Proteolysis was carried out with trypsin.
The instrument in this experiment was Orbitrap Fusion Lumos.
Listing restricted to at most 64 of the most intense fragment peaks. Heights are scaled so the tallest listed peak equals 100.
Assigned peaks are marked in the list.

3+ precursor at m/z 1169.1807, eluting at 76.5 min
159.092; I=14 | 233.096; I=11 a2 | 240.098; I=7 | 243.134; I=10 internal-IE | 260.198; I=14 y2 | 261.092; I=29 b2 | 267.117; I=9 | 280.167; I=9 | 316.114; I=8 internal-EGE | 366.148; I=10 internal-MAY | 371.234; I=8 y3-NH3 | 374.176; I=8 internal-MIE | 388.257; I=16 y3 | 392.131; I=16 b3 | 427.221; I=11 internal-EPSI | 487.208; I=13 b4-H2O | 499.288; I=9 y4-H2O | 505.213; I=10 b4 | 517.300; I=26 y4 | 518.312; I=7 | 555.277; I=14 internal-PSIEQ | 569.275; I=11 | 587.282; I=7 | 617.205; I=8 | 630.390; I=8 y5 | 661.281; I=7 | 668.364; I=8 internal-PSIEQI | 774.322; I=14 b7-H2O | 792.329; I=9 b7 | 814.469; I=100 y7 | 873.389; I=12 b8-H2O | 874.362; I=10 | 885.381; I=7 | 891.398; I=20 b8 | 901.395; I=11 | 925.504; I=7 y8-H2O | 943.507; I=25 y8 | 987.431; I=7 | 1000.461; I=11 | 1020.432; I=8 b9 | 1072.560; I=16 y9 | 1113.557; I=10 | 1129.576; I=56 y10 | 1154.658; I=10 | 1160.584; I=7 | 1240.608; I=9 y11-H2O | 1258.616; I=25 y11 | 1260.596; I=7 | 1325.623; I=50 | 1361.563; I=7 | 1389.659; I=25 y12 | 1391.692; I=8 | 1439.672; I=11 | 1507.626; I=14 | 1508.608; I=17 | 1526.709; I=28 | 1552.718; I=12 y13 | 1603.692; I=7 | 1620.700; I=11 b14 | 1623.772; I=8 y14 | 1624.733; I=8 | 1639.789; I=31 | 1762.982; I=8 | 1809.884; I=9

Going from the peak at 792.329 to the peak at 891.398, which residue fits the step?
A difference of 99.069 is observed; it matches valine (V), residue mass 99.068.

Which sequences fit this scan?
EMMIESAVEQDDELMMAYMEGEEPSIEQIK
Match confidence: high
Lower-ranked matches: none in contention

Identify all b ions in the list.
b2, b3, b4, b7, b8, b9 and b14.

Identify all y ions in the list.
y2, y3, y4, y5, y7, y8, y9, y10, y11, y12, y13 and y14.